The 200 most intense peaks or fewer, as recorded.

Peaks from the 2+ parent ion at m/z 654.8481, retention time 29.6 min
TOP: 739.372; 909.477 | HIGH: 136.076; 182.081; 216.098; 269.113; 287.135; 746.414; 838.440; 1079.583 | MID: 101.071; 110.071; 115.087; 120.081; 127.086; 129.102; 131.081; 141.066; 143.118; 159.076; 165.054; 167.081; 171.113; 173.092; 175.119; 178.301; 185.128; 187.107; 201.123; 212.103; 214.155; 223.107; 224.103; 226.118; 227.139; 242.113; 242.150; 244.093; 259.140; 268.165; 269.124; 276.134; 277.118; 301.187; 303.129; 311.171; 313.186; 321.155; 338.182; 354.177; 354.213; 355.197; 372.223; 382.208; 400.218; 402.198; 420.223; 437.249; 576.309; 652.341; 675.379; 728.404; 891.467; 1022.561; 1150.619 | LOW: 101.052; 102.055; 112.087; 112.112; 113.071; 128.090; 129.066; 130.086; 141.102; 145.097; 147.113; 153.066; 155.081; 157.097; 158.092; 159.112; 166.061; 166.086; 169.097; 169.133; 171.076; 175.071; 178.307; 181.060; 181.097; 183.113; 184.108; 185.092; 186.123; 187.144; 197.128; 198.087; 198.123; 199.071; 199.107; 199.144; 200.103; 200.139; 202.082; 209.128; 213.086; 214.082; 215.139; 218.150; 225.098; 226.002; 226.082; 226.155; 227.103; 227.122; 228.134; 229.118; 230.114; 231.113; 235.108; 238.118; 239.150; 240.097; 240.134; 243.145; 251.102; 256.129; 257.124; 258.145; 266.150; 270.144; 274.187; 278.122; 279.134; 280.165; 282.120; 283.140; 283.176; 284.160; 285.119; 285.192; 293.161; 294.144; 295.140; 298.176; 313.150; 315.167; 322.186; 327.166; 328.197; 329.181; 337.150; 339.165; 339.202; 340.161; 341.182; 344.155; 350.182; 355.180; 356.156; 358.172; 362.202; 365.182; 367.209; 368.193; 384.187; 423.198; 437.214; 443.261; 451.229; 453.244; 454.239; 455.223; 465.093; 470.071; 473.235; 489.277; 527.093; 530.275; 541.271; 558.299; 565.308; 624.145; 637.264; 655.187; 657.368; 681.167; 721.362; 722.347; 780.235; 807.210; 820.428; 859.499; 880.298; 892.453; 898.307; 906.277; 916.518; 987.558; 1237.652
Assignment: ASAGIAVSSQVRY
Chance of being right: 99%
Other contenders: none in contention
Mods: none; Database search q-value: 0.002; Protein: Cytochrome b-c1 complex subunit Rieske, mitochondrial (O3P69_016937, A0AAW0TUF3); Location: 65-77; Species: Scylla paramamosain; Residues the ladder does not order: none
Ions assigned:
- y1, 182.081
- y2, 338.182
- y3, 437.249
- y4, 565.308
- y5, 652.341
- y6, 739.372
- y7, 838.440
- y8, 909.477
- y9, 1022.561
- y10, 1079.583
- y11, 1150.619
- y12, 1237.652
- b2, 159.076
- b3, 230.114
- b4, 287.135
- b5, 400.218
- y2-NH3, 321.155
- y3-NH3, 420.223
- y6-H2O, 721.362
- y6-NH3, 722.347
- y7-H2O, 820.428
- y8-H2O, 891.467
- y8-NH3, 892.453
- b2-H2O, 141.066
- b3-H2O, 212.103
- b4-H2O, 269.124
- b5-H2O, 382.208
- b6-H2O, 453.244
- a2, 131.081
- a4, 259.140
- a5, 372.223
- int(AG), 129.066
- int(GI-CO), 143.118
- int(VS-CO), 159.112
- int(VS-H2O), 169.097
- int(GI), 171.113
- int(SS), 175.071
- int(IA), 185.128
- int(VS), 187.107
- int(SQ-H2O), 198.087
- int(QV-CO), 200.139
- int(SQ), 216.098
- int(QV), 228.134
- int(AVS-H2O), 240.134
- int(AGI), 242.150
- int(AVS), 258.145
- int(SSQ-H2O), 285.119
- int(SSQ), 303.129
- int(AGIA), 313.186
- int(SQV), 315.167
- int(SAGI), 329.181
- int(VSSQ), 402.198
- immonium Q, 101.071
- immonium R-NH3, 112.087
- immonium Y, 136.076

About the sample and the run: The sample was sourced from Scylla paramamosain. The sample was digested using trypsin. These are HCD spectra acquired on Orbitrap Fusion Lumos.